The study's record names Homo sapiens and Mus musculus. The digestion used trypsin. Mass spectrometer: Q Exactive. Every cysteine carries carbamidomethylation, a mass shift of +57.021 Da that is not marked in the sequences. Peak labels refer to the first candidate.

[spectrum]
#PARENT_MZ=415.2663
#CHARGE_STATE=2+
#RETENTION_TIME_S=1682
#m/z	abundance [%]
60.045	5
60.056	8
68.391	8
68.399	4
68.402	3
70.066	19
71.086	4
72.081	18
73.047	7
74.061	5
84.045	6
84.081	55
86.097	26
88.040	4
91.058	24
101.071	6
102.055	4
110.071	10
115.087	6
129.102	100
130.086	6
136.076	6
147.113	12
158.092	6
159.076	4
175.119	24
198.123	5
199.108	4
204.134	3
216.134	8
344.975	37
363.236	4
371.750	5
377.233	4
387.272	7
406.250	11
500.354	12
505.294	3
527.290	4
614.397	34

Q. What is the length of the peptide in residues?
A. 7 residues.

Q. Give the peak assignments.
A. 175.12 [y1], 387.27 [y3], 500.35 [y4], 614.40 [y5], 371.75 [y6++], 216.13 [b2], 158.09 [y1-NH3], 363.24 [y6-NH3++], 198.12 [b2-H2O], 199.11 [b2-NH3], 60.05 [a1], 72.08 [Imm-V], 84.08 [Imm-K-NH3], 86.10 [Imm-L/I]

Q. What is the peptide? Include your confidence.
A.
1. SKNILVR - 0.99